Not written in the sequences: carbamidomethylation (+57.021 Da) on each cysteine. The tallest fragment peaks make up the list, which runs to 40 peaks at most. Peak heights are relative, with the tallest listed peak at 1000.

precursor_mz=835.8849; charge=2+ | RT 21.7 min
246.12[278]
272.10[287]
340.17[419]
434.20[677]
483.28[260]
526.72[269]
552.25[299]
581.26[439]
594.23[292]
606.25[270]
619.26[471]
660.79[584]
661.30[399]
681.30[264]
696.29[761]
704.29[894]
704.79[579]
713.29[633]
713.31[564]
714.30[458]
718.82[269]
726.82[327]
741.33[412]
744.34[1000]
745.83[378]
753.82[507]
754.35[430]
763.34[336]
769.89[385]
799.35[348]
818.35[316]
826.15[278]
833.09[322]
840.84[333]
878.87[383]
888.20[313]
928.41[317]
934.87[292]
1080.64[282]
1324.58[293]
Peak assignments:
744.34,y6
434.20,y4
713.29,b12++
619.26,b10++
581.26,y5
1324.58,b11
246.12,y2
Best match: ADPK(gg)GSQEYFSTVQ
Reliability: 98%
Formula: C72H107N19O27
Monoisotopic mass: 1669.7584 Da
Mass error: -1.9 ppm
Share of listed intensity explained: 23%
Backbone bonds with an ion: 5 of 13
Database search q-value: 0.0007
Observed mass: 1669.755 Da

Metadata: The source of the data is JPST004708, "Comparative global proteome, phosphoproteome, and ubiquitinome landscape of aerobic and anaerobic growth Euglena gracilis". Source species: Euglena gracilis. The sample: strain: NIES-48; material: cells; treatment: anaerobic (sealed, dark, no shaking, 2 days); medium: nitrogen-free modified Cramer-Myers medium pH 3.5; extract: K-epsilon-GG ubiquitin remnant peptide enrichment; method: timsTOF HT, 60 min gradient, DDA. Protein cleavage by trypsin. Fragment masses are of low resolution, good to about 0.5 m/z.